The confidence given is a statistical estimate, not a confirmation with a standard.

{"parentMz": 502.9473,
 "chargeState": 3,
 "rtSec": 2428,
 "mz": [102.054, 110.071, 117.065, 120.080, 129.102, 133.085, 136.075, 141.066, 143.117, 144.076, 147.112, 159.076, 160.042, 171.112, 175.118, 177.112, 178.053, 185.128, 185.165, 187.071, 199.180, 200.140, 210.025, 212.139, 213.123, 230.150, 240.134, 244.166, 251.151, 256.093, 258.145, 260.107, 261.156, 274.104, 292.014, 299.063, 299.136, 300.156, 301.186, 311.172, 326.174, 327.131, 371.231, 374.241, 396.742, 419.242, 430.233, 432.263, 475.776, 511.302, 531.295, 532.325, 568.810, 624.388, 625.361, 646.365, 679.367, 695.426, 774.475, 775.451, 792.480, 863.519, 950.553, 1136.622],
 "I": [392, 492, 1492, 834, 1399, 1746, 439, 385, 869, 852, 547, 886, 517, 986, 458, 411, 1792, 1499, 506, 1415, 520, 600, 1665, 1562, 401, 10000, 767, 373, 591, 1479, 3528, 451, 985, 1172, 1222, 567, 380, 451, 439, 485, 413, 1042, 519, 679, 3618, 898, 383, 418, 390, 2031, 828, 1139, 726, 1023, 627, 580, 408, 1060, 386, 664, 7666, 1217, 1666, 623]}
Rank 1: (+57.02)-SLLGESAPALHLNK
Certainty: leaning
Could also be: none
Observed mass: 1505.820 Da
Explained peaks:
y1 147.112
y2 261.156
y3 374.241
y4 511.302
y5 624.388
y6 695.426
y7 792.480
y7(2+) 396.742
y8 863.519
y8(2+) 432.263
y9 950.553
y9(2+) 475.776
y11 1136.622
y11(2+) 568.810
y12(2+) 625.361
b2 258.145
b3 371.231
y1-H2O 129.102
y7-NH3 775.451
y10-H2O(2+) 531.295
b2-H2O 240.134
a1 117.065
a2 230.150
int(SA-H2O) 141.066
int(LG-CO) 143.117
int(SA) 159.076
int(LG) 171.112
int(AL) 185.128
int(GE) 187.071
int(LH) 251.151
int(GES-H2O) 256.093
int(GES) 274.104
int(LGE) 300.156
int(PALH) 419.242
int(PALHL) 532.325
imm. E 102.054
imm. H 110.071

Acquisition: The sample originates from Mus musculus. Conditions of this sample: material: keratinocytes; genotype: Cre-inducible TurboID-MAP3K1 transgenic. The digestion used trypsin. The instrument was Orbitrap Eclipse, and the fragmentation method was HCD.